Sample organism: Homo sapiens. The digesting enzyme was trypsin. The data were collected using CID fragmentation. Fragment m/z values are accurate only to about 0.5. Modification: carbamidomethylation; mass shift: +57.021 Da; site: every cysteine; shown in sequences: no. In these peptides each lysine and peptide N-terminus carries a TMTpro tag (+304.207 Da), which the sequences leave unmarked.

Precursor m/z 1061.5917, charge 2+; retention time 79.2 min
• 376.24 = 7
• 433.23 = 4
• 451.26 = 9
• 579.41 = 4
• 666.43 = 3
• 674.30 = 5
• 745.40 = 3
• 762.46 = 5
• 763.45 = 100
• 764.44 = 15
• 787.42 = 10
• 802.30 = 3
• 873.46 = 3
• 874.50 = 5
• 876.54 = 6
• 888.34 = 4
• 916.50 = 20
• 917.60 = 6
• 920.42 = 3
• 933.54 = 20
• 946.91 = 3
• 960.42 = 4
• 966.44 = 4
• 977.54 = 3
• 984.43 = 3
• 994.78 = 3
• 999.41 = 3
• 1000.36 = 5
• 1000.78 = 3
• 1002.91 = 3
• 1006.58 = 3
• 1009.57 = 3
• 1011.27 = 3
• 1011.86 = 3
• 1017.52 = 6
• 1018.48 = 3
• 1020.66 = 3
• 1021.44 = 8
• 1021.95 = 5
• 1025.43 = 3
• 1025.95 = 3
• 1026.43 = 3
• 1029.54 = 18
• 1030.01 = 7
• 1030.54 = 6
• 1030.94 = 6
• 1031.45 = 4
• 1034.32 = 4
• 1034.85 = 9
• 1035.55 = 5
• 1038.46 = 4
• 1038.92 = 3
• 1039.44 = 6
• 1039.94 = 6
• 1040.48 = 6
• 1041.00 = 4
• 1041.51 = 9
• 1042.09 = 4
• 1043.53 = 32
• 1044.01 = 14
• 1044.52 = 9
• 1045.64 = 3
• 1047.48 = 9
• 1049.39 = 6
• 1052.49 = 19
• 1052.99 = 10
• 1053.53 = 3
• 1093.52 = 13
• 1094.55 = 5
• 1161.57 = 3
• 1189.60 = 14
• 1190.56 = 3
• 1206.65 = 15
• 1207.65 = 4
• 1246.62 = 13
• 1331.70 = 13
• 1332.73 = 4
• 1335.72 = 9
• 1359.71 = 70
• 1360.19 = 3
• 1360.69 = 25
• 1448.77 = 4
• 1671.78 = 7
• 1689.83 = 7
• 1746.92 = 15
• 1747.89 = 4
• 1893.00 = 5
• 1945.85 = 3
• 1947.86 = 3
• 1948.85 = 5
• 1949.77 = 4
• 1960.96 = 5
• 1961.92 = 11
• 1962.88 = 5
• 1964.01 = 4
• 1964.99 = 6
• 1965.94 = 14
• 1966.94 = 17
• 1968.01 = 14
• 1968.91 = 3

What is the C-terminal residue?
K (lysine).

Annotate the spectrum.
y1+ +K 451.26
y2+ +Q 579.41
y3+ +S 666.43
y4+ +P 763.45
y5+ +L 876.54
y6+ +G 933.54
y7+ +C 1093.52
y8+ +L 1206.65
y9+ +E 1335.72
y10+ +L 1448.77
y13+ +PGS 1689.83
y14+ +G 1746.92
b1+ +A 376.24
b2+ +G 433.23
b5+ +PGS 674.30
b6+ +L 787.42
b7+ +E 916.50
b8+ +L 1029.54
b9+ +C 1189.60
b10+ +G 1246.62
b11+ +L 1359.71
b14+ +PSQ 1671.78
y4-H2O+ 745.40
a9+ 1161.57
a11+ 1331.70
parent-H2O++ 1052.49
y4+ iso1 764.44
b7+ iso1 917.60
y7+ iso1 1094.55
b9+ iso1 1190.56
y8+ iso1 1207.65
y14+ iso1 1747.89

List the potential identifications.
AGPGSLELCGLPSQK, probability 0.99

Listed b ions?
b1, b2, b5, b6, b7, b8, b9, b10, b11 and b14.

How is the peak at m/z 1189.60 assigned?
Ion: b9+. m/z: 1189.60. Corresponds to the first 9 residues (AGPGSLELC), charge 1+.

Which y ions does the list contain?
y1, y2, y3, y4, y5, y6, y7, y8, y9, y10, y13 and y14.